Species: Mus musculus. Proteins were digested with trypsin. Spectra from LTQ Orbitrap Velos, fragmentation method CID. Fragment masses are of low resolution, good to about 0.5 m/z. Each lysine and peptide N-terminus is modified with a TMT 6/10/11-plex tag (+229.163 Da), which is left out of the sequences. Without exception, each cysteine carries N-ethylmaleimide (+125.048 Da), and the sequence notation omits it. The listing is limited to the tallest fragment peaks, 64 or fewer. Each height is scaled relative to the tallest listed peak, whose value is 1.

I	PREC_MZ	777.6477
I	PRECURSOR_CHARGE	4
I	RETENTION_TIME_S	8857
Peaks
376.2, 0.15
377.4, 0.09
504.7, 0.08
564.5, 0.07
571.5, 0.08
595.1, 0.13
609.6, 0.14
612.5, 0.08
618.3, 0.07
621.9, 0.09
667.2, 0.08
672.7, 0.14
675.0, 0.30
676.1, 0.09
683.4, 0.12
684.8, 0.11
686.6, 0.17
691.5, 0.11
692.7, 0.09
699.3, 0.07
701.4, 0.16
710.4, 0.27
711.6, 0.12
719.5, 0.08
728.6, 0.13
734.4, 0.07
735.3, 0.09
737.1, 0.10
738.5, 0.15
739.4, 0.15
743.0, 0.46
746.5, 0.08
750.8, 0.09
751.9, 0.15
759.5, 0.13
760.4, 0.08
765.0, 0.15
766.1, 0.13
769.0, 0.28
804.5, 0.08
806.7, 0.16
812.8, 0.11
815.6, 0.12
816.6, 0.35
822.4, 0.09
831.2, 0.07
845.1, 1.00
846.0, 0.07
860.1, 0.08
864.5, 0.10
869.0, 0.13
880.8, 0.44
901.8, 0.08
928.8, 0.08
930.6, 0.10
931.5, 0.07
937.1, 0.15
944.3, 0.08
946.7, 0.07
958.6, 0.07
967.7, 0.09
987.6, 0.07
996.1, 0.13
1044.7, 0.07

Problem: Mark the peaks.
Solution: 571.5 -> b3, 686.6 -> y12++, 743.0 -> y13++, 759.5 -> b5, 760.4 -> b5 iso1, 816.6 -> y14++, 845.1 -> y15++, 860.1 -> b13-H2O++, 869.0 -> b13++, 880.8 -> y16++, 937.1 -> y17++

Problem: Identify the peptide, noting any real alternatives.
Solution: FPPGMFTCLAGFIEPGETIEDAVRR
Posterior probability: 99%